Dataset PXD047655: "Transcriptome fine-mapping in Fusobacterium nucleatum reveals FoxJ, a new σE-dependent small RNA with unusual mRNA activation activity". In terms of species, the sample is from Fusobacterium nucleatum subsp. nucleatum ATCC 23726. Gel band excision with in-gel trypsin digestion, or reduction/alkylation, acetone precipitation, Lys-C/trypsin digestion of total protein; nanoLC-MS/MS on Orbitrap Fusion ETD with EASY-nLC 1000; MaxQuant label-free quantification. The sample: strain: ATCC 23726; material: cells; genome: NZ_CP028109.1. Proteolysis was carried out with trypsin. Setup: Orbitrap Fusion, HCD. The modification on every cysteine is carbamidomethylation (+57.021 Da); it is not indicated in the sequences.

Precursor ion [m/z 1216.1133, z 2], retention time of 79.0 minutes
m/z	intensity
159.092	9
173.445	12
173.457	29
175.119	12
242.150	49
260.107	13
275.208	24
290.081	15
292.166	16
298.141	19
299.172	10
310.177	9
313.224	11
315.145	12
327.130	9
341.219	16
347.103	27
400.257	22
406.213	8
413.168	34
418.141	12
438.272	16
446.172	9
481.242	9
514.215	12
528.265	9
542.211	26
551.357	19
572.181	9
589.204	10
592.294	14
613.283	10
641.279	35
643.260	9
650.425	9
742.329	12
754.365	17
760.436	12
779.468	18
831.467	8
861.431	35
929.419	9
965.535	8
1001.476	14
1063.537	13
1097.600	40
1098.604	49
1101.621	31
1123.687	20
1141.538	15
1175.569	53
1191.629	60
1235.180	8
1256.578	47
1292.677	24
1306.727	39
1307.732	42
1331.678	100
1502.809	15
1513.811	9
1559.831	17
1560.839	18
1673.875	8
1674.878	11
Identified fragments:
242.150  b(3)
275.208  y(2)
298.141  internal-PEA
313.224  a(4)
341.219  b(4)
347.103  internal-CEG
413.168  internal-PEAD
418.141  internal-CEGA
438.272  y(3)
446.172  internal-VCEG
542.211  internal-PEADE
551.357  y(4)
641.279  internal-PEADEV
650.425  y(5)
779.468  y(6)
929.419  b(10)
965.535  y(8)
1191.629  y(10)
1292.677  y(11)
1502.809  y(13)
1559.831  y(14)
1560.839  y(14) isotope
1673.875  y(15)
1674.878  y(15) isotope
Leading candidate: AGIVCEGANGPITPEADEVLYKK, almost certain
Elemental formula: C106H171N27O36S
Calculated mass: 2430.2101 Da
Precursor error: +0.8 ppm
Intensity explained: 37%
Bond coverage: 13 of 22
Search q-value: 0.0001
From protein: Glutamate dehydrogenase (gluD, D5RE87)
Organism: Fusobacterium nucleatum
Order not shown by the fragments: A1-I3, C5-A8, P11-I12, P14-E15, A16-D17